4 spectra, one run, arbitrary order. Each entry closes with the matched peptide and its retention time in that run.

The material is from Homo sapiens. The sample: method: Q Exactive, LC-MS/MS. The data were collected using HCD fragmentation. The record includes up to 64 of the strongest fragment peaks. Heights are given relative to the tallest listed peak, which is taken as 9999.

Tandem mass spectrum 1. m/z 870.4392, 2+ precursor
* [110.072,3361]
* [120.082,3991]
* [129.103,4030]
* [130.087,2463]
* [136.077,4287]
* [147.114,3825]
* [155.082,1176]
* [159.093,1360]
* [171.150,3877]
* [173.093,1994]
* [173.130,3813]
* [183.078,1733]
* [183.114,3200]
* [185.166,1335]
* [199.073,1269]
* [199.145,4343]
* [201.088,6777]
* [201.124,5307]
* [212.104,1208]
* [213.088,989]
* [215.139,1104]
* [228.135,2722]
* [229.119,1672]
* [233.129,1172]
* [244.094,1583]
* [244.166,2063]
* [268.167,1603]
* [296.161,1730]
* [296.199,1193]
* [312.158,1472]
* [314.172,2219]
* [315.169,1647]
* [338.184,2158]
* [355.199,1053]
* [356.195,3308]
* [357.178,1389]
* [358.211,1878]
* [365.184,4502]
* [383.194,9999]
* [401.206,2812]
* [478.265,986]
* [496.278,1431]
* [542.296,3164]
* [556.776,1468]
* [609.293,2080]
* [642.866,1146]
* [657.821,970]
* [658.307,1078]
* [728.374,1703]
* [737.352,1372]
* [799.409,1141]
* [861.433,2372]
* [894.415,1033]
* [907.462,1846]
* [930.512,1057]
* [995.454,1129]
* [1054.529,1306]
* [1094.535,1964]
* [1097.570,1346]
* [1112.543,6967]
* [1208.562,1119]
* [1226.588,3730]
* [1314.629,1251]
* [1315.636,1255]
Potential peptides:
#1 EALSINPTDAWSVHTV, 0.99
Ions assigned:
y3+: 356.195
y5+: 542.296
y6+: 728.374
y7+: 799.409
y10+: 1112.543
y10++: 556.776
y11+: 1226.588
b2+: 201.088
b3+: 314.172
b4+: 401.206
y2-H2O+: 201.124
y3-H2O+: 338.184
y10-H2O+: 1094.535
b2-H2O+: 183.078
b3-H2O+: 296.161
b4-H2O+: 383.194
b5-H2O+: 496.278
a2+: 173.093
parent-H2O++: 861.433
NP internal: 212.104
IN internal: 228.135
SIN internal: 315.169
imm H: 110.072
imm W: 159.093
Eluted at 151.7 min

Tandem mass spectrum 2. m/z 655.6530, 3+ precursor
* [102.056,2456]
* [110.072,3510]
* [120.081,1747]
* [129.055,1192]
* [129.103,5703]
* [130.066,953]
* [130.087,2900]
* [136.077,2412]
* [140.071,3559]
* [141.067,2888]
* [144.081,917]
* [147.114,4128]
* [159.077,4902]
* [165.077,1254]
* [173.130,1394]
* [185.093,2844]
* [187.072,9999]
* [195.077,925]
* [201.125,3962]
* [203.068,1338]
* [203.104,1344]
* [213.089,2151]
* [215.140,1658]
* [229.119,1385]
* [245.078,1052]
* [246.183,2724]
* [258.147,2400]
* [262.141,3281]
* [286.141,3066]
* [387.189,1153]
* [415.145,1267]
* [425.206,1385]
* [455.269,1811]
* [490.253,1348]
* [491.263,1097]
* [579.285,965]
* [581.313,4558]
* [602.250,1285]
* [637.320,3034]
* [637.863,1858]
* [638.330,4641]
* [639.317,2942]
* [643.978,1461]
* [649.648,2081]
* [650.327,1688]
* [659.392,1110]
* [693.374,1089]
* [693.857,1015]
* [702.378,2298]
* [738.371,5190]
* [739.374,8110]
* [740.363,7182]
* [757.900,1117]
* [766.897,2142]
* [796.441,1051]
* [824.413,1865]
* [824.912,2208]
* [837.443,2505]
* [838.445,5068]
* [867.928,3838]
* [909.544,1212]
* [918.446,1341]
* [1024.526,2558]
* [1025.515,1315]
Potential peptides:
#1 ETSDEEIHDLHQRIDK, 0.99
Ions assigned:
y1+: 147.114
y2+: 262.141
y5+: 659.392
y6+: 796.441
y7++: 455.269
y9++: 581.313
y10++: 637.863
y11++: 702.378
y12++: 766.897
y13++: 824.413
y14++: 867.928
y15++: 918.446
y1-H2O+: 129.103
y1-NH3+: 130.087
y11-H2O++: 693.374
y11-NH3++: 693.857
y12-H2O++: 757.900
b2-H2O+: 213.089
b4-H2O+: 415.145
a1+: 102.056
a2+: 203.104
parent-H2O+++: 649.648
imm H: 110.072
y13++ M+1: 824.912
Eluted at 65.6 min

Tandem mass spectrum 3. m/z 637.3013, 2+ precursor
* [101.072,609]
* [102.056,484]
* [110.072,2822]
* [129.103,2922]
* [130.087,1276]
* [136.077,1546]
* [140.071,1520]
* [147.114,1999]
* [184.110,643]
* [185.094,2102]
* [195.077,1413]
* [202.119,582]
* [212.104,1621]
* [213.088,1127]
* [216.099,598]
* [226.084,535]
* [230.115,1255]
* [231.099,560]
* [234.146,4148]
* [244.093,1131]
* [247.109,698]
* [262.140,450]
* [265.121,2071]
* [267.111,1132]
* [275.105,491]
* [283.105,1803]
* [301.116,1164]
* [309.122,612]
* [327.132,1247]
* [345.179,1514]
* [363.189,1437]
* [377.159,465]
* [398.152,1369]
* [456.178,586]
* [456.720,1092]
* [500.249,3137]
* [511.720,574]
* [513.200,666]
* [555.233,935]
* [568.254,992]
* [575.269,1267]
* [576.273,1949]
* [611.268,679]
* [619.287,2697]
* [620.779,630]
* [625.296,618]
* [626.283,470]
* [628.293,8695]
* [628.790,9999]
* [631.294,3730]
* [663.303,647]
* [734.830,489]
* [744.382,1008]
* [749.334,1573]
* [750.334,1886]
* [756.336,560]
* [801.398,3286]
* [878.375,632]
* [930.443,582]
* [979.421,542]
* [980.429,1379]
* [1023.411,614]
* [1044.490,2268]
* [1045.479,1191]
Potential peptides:
#1 QTNEGIMHESK, 0.99
Ions assigned:
y1+: 147.114
y2+: 234.146
y3+: 363.189
y4+: 500.249
y5+: 631.294
y6+: 744.382
y7+: 801.398
y8+: 930.443
y9+: 1044.490
b2+: 230.115
y1-H2O+: 129.103
y1-NH3+: 130.087
y3-H2O+: 345.179
y8-H2O++: 456.720
b2-H2O+: 212.104
b2-NH3+: 213.088
b3-NH3+: 327.132
b4-NH3+: 456.178
b5-NH3+: 513.200
b6-H2O+: 625.296
b6-NH3+: 626.283
b7-H2O+: 756.336
b9-NH3+: 1023.411
b9-H2O++: 511.720
b10-H2O++: 555.233
a1+: 101.072
a2+: 202.119
parent-H2O++: 628.293
parent-NH3++: 628.790
TN internal: 216.099
NE-H2O internal: 226.084
NE internal: 244.093
HE internal: 267.111
NEG-H2O internal: 283.105
NEG internal: 301.116
MHE internal: 398.152
imm E: 102.056
imm H: 110.072
Eluted at 27.4 min

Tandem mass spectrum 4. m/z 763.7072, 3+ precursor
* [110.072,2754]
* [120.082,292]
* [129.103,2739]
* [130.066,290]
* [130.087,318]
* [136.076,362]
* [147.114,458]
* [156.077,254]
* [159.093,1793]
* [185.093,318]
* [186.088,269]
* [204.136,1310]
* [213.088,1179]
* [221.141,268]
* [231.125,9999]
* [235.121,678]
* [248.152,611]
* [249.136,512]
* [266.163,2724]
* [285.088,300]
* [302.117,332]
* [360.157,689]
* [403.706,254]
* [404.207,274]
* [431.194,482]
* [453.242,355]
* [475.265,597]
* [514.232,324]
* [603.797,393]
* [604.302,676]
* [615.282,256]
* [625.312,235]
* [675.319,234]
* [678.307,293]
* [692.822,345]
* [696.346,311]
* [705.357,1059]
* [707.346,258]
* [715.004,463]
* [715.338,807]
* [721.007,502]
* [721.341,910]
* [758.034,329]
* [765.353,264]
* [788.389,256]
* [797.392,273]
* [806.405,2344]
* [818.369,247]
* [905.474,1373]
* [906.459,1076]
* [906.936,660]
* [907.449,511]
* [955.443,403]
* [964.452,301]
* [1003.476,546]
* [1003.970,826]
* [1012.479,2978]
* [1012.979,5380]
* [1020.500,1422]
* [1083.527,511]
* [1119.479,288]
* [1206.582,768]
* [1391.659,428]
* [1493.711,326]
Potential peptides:
#1 KHPDFATTGQWDVTTERDGK, 0.99
Ions assigned:
y1+: 147.114
y2+: 204.136
y4+: 475.265
y5+: 604.302
y6+: 705.357
y7+: 806.405
y7++: 403.706
y8+: 905.474
y8++: 453.242
y9+: 1020.500
y10+: 1206.582
y10++: 603.797
y12+: 1391.659
y18++: 1012.479
y18+++: 675.319
y19+++: 721.007
b2+: 266.163
b5+: 625.312
b6+: 696.346
b7+: 797.392
b10+: 1083.527
b12++: 692.822
y1-H2O+: 129.103
y1-NH3+: 130.087
y7-H2O+: 788.389
y9-NH3+: 1003.476
y17-NH3++: 955.443
y18-NH3++: 1003.970
b2-H2O+: 248.152
b2-NH3+: 249.136
parent-NH3+++: 758.034
PD-CO internal: 185.093
GQ internal: 186.088
PD internal: 213.088
HP internal: 235.121
WD internal: 302.117
PDF internal: 360.157
PDFA internal: 431.194
imm H: 110.072
imm F: 120.082
imm W: 159.093
y19+++ M+1: 721.341
y18++ M+1: 1012.979
Eluted at 70.1 min